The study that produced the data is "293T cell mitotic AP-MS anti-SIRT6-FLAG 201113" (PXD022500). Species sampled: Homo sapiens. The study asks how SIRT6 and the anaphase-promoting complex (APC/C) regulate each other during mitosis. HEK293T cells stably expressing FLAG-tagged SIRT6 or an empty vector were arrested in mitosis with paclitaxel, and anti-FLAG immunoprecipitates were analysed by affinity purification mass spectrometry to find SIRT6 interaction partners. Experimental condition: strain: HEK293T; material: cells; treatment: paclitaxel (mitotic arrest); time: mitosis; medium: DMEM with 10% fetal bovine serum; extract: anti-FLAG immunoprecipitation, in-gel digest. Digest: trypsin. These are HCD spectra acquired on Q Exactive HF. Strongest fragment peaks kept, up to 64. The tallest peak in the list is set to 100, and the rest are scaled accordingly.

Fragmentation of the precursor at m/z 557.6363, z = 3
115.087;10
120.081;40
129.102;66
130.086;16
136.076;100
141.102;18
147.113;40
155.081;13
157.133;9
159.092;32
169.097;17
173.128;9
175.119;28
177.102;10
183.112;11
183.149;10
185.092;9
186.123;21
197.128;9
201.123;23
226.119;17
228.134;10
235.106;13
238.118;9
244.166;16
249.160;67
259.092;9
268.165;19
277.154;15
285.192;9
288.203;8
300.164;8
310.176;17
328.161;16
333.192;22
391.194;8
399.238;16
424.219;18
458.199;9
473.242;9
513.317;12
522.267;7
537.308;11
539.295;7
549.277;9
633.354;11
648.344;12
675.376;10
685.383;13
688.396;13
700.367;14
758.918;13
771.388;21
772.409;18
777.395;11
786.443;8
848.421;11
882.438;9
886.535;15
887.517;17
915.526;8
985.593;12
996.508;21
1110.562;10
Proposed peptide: YIVK[Carbamidomethyl]NPQAYLNYK (probable, 85%)
Molecular formula: C79H119N19O21; Calculated mass: 1669.8828 Da; Precursor error: +2.6 ppm; Explained intensity: 41%; Backbone bonds with an ion: 9 of 12; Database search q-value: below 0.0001; Source protein: General transcription factor 3C polypeptide 1 (GTF3C1, Q12789); Protein positions: 1322-1334; Species: Homo sapiens; Measured neutral mass: 1669.887 Da; Order taken from the database: Y1-I2, P6-A8
Peak labels:
147.11,y1
310.18,y2
424.22,y3
537.31,y4
700.37,y5
996.51,y8
1110.56,y9
648.34,y10^2
277.15,b2
675.38,b5
129.10,y1-18
130.09,y1-17
882.44,y7-17
249.16,a2
391.19,int(YLN)
399.24,int(VK[Carbamidomethyl]N)
136.08,imm. Y